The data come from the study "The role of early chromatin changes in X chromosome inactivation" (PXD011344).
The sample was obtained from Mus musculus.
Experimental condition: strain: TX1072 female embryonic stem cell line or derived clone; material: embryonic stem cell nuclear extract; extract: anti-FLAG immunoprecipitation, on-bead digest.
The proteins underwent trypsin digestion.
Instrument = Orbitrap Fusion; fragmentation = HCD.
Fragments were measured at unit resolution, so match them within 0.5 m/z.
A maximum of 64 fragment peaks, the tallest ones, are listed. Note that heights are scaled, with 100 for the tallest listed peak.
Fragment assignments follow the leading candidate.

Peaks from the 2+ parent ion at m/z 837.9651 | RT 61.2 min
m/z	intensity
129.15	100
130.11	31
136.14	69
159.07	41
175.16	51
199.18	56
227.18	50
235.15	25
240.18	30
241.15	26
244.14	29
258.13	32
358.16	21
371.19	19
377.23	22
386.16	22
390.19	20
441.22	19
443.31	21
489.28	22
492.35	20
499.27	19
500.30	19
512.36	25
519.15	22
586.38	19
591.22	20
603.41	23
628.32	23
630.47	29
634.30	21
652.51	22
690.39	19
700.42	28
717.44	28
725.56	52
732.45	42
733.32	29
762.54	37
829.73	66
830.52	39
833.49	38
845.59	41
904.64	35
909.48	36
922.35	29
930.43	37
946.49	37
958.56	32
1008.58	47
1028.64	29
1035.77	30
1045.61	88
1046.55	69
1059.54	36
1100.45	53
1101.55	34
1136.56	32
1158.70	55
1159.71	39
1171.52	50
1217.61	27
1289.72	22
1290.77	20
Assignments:
175.16 → y1 +R
377.23 → y3 +TT
603.41 → y5 +LL
845.59 → y7 +QN
958.56 → y8 +L
1045.61 → y9 +S
1158.70 → y10 +I
1289.72 → y11 +M
258.13 → b2 +KE
386.16 → b3 +Q
630.47 → b5 +MI
586.38 → y5-NH3
1028.64 → y9-NH3
240.18 → b2-H2O
499.27 → b4-H2O
358.16 → a3
489.28 → a4
717.44 → y6 or b6
1046.55 → y9 isotope
1159.71 → y10 isotope
1290.77 → y11 isotope
Proposed peptides:
1) KEQMISLQNLLTTR (confidence 99%)
Mods: none
Elemental formula: C71H127N21O23S
Error: +1.3 ppm
Explained intensity: 32%
Bonds covered: 9 of 13
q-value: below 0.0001
Taxon: Mus musculus
Residues the ladder does not order: K1-E2, Q8-N9